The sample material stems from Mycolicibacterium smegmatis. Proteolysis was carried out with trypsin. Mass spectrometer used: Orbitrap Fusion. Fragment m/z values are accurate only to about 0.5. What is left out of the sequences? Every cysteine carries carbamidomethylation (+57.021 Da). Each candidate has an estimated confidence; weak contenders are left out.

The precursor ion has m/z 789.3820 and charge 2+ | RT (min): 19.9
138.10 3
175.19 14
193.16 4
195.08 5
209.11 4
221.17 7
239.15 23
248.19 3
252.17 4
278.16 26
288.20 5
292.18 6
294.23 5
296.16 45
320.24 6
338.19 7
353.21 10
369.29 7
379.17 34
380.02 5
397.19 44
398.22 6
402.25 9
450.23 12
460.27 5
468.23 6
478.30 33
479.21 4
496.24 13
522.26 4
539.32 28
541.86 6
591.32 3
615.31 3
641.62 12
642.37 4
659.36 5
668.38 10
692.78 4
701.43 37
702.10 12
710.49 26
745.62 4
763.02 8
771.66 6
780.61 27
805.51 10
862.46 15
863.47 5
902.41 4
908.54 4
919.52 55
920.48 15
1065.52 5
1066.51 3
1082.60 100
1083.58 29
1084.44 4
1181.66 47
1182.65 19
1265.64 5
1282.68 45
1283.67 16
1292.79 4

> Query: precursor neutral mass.
1576.749 Da, found by subtracting 1.00728 from the m/z and multiplying the difference by 2.

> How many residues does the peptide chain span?
Peptide length = 14 residues.

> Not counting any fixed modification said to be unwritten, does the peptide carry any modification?
The answer is no.

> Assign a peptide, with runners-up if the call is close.
SAHTVYGGHEHNLR, 0.99

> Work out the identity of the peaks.
175.19 [y1], 288.20 [y2], 402.25 [y3], 539.32 [y4], 668.38 [y5], 805.51 [y6], 862.46 [y7], 919.52 [y8], 460.27 [y8 2+], 1082.60 [y9], 541.86 [y9 2+], 1181.66 [y10], 591.32 [y10 2+], 1282.68 [y11], 710.49 [y12 2+], 296.16 [b3], 397.19 [b4], 496.24 [b5], 659.36 [b6], 522.26 [y4-NH3], 902.41 [y8-NH3], 1065.52 [y9-NH3], 1265.64 [y11-NH3], 701.43 [y12-H2O 2+], 278.16 [b3-H2O], 379.17 [b4-H2O], 478.30 [b5-H2O], 369.29 [a4], 468.23 [a5], 780.61 [parent-H2O 2+], 380.02 [b4-H2O isotope], 398.22 [b4 isotope], 863.47 [y7 isotope], 920.48 [y8 isotope], 1066.51 [y9-NH3 isotope], 1083.58 [y9 isotope], 1182.65 [y10 isotope], 1283.67 [y11 isotope]

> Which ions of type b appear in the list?
b3, b4, b5 and b6.